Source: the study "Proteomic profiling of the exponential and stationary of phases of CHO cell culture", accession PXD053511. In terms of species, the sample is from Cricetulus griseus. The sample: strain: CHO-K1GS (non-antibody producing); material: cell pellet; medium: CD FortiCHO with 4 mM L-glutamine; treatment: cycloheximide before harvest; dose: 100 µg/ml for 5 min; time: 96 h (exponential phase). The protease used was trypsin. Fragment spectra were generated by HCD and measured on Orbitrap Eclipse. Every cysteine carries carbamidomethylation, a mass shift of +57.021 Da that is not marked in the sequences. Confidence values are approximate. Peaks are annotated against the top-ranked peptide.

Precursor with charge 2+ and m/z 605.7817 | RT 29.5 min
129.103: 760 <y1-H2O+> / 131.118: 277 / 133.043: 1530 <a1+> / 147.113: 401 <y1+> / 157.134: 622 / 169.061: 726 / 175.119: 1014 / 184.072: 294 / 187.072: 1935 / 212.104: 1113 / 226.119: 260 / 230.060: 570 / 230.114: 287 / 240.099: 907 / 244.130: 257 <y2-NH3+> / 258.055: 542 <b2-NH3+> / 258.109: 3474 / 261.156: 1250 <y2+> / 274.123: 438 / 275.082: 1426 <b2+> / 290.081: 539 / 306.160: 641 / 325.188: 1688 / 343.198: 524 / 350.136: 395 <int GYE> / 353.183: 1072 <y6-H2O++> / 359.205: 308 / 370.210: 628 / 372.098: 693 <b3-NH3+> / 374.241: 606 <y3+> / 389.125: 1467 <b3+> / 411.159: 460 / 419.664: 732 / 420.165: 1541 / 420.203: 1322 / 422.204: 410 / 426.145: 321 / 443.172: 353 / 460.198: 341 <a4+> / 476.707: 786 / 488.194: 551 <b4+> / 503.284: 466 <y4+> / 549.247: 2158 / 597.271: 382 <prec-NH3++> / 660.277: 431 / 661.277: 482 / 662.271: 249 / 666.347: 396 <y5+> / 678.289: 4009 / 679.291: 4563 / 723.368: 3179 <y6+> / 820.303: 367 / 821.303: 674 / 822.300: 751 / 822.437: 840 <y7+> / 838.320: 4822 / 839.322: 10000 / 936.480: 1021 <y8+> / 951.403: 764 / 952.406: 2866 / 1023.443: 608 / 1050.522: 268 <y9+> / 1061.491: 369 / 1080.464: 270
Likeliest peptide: CNNVGYEINK
Match probability: 0.99
Mods: only the fixed ones | Monoisotopic mass: 1209.5448 Da | Precursor error: +3.3 ppm | Explained intensity: 24% | Cleavages seen: 9 of 9 | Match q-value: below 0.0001 | Precursor neutral mass: 1209.549 Da
Looks chimeric with: EGALCEENMR (2+), giving y1+ 175.119, b2+ 187.072, b3+ 258.109, y2+ 306.160, y3+ 420.203, y4+ 549.247, y5+ 678.289, y6+ 838.320, y7+ 951.403